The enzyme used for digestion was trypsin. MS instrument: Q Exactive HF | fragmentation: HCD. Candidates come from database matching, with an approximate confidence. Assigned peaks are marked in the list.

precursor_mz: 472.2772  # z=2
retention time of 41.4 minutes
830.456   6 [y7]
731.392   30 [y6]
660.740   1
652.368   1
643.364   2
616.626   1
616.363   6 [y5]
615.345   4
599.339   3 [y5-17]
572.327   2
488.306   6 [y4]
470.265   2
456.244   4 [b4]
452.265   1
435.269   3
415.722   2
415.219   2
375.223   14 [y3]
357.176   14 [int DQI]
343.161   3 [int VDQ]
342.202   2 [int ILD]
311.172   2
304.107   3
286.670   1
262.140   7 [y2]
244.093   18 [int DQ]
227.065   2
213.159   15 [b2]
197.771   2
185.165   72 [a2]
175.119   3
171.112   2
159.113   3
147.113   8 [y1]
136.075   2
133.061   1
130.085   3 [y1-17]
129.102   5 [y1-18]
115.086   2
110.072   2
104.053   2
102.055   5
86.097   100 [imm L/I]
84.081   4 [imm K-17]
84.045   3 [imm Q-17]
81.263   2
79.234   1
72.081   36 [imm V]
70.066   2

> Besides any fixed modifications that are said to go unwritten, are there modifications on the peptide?
No reportable modification.

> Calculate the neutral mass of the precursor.
A neutral mass of 942.540 Da follows from (m/z − 1.00728) × 2.

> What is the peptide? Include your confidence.
LVDQILDK
Confidence in the match: 99%
Alternatives: none

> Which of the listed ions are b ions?
b2 and b4.